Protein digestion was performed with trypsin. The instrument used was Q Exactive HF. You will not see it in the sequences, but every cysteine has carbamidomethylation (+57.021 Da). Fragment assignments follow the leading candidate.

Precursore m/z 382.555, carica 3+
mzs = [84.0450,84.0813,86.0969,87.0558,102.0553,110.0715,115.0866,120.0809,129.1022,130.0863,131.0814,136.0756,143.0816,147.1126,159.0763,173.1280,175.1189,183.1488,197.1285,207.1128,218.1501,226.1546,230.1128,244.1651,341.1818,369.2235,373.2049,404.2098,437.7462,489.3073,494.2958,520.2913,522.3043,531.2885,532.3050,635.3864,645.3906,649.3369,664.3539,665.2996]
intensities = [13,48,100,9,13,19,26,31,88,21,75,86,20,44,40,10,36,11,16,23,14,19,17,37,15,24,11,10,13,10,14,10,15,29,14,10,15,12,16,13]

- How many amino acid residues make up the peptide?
  It has 12 residues.

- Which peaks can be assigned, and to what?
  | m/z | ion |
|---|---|
| 84.0450 | immonium E-H2O |
| 84.0813 | immonium K-NH3 |
| 86.0969 | immonium L/I |
| 102.0553 | immonium E |
| 129.1022 | y1-H2O |
| 130.0863 | y1-NH3 |
| 131.0814 | a2 |
| 147.1126 | y1 |
| 159.0763 | b2 |
| 218.1501 | y2 |
| 230.1128 | int. ASA |
| 404.2098 | y4 |
| 494.2958 | y10++ |
| 532.3050 | y5 |
| 645.3906 | y6 |

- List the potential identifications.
  SASAALIKGEAK, very strong, 99%

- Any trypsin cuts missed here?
  Missed cleavage count: 1; located after K8.

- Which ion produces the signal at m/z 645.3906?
  m/z 645.3906 is identified as y6, representing the last 6 residues (IKGEAK), charge 1+.